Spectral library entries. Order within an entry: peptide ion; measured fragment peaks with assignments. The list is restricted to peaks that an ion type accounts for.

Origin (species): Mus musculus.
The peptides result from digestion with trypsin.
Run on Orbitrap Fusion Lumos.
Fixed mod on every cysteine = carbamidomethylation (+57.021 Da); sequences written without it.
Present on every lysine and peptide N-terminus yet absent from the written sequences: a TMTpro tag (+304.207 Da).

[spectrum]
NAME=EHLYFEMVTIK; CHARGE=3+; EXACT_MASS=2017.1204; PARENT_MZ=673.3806
Peak m/z	RA	Ion
110.07	0.24	H immonium
120.08	0.22	F immonium
136.08	0.24	Y immonium
183.11	0.19	int. VT-H2O
201.12	0.17	int. VT
277.12	0.07	int. FE
305.21	0.24	intact tag
406.26	0.06	a1
434.26	0.26	b1
451.32	0.88	y1
543.32	0.07	a2
564.40	0.53	y2
571.32	1.00	b2
656.40	0.07	a3
665.45	0.18	y3
684.40	0.62	b3
819.47	0.11	a4
847.46	0.31	b4
878.53	0.06	y5-NH3
966.54	0.06	a5
994.53	0.10	b5
1123.57	0.20	b6
How sure: almost certain

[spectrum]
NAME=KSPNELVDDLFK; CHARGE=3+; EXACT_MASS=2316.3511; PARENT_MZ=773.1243
Peak m/z	RA	Ion
120.08	0.22	F immonium
212.10	0.08	int. PN
305.21	0.53	intact tag
369.26	0.07	b1++
412.78	0.10	b2++
451.32	1.00	y1
518.33	0.15	b4++
598.39	0.50	y2
711.47	0.36	y3
737.51	0.16	b1
826.50	0.24	y4
941.52	0.37	y5
1040.59	0.18	y6
1136.69	0.30	a5
1153.68	0.07	y7
1164.68	0.84	b5
1249.77	0.18	a6
1277.77	0.55	b6
1376.83	0.14	b7
1491.86	0.20	b8
1493.82	0.10	y10
1580.84	0.07	y11
1606.89	0.59	b9
1719.97	0.08	b10
How sure: almost certain

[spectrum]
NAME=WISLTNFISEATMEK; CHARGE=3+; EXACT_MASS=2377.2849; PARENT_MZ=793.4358
Peak m/z	RA	Ion
120.08	0.48	F immonium
159.09	0.10	W immonium
173.13	0.08	int. IS-CO
189.09	0.06	int. SE-CO
197.13	0.06	int. LT-H2O
201.12	0.07	int. IS
215.14	0.06	int. LT
216.10	0.08	int. TN
217.08	0.12	int. SE
305.21	0.24	intact tag
363.17	0.05	int. TNF
451.32	1.00	y1
491.29	0.26	b1
562.35	0.07	y2-H2O
580.36	0.57	y2
604.38	0.41	b2
673.40	0.35	b3-H2O
691.41	0.46	b3
711.40	0.30	y3
786.48	0.18	b4-H2O
804.49	0.32	b4
812.45	0.20	y4
883.49	0.06	y5
887.53	0.16	b5-H2O
905.54	0.31	b5
1001.57	0.13	b6-H2O
1019.58	0.63	b6
1081.55	0.07	y7-H2O
1166.65	0.76	b7
How sure: almost certain